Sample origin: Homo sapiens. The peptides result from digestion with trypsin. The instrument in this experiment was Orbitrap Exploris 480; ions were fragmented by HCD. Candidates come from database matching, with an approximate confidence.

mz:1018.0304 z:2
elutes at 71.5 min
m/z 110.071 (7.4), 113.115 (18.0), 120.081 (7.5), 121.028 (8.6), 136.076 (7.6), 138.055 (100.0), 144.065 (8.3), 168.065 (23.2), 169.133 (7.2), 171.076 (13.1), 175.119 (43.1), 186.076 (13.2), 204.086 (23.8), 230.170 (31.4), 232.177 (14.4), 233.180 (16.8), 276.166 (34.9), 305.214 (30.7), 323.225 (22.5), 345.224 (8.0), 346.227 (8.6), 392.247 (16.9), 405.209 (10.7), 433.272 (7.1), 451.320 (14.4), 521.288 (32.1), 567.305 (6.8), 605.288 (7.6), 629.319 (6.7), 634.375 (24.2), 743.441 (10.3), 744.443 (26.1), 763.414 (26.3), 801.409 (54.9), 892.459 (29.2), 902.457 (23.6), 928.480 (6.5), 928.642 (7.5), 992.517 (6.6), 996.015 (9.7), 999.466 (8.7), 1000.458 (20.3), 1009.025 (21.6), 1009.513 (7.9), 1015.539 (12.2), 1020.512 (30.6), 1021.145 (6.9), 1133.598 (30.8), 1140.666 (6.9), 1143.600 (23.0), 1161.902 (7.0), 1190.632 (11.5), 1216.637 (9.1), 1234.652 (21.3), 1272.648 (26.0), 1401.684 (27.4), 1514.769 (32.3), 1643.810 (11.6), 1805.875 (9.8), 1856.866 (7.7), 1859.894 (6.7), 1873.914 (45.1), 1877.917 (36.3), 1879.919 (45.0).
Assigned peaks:
  175.12 y1 +R
  276.17 y2 +T
  405.21 y3 +E
  605.29 y5 +AE
  801.41 y7 +PV
  902.46 y8 +T
  1015.54 y9 +L
  1143.60 y10 +Q
  1272.65 y11 +E
  1401.68 y12 +E
  1514.77 y13 +L
  1643.81 y14 +E
  392.25 b1 +[+304.2071]-S
  521.29 b2 +E
  634.38 b3 +L
  763.41 b4 +E
  892.46 b5 +E
  1020.51 b6 +Q
  1133.60 b7 +L
  1234.65 b8 +T
  1216.64 b8-H2O
  992.52 a6
  1009.03 precursor-H2O^2+
  1009.51 precursor-NH3^2+
  305.21 tag ion
Best candidate: [+304.2071]-SELEEQLTPVAEETR
Match confidence: near certain
Modifications: a TMTpro tag on the N-terminus
Elemental formula: C80[13C]7H144N20[15N]2O33
Monoisotopic mass: 2034.0442 Da
Matched intensity: 48%
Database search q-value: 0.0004
Protein's organism: Homo sapiens